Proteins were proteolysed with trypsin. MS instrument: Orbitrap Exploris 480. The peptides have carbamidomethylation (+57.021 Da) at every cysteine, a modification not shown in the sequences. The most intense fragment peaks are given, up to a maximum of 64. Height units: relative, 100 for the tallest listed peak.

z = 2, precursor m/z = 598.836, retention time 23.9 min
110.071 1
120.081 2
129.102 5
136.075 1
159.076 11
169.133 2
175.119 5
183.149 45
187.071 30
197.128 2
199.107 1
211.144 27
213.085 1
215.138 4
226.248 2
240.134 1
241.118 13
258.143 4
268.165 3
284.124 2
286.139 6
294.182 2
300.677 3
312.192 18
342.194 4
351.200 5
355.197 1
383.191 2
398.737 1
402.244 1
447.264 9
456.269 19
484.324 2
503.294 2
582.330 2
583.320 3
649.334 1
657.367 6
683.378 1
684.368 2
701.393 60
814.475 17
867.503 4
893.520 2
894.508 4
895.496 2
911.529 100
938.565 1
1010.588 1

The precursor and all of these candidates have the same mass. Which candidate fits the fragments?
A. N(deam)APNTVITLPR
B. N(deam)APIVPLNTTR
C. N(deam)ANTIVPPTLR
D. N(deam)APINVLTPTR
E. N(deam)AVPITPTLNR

Pick E, N(deam)AVPITPTLNR. Matched ions (b and y): 4 for A, 6 for B, 3 for C, 5 for D and 13 for E.

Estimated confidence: high, 98%
Assignments: y1 175.119; y3 402.244; y4 503.294; y5^2+ 300.677; y6 701.393; y6^2+ 351.200; y7 814.475; y8 911.529; y8^2+ 456.269; y9 1010.588; b2 187.071; b3 286.139; b4 383.191; y5-H2O 582.330; y5-NH3 583.320; y6-H2O 683.378; y6-NH3 684.368; y6-H2O^2+ 342.194; y7-H2O^2+ 398.737; y8-H2O 893.520; y8-NH3 894.508; y8-H2O^2+ 447.264; a2 159.076; a3 258.143; a4 355.197; int VP-CO 169.133; int PI-CO 183.149; int VP 197.128; int TP 199.107; int PI 211.144; int IT 215.138; int AVP 268.165; int PIT-H2O 294.182; int PIT 312.192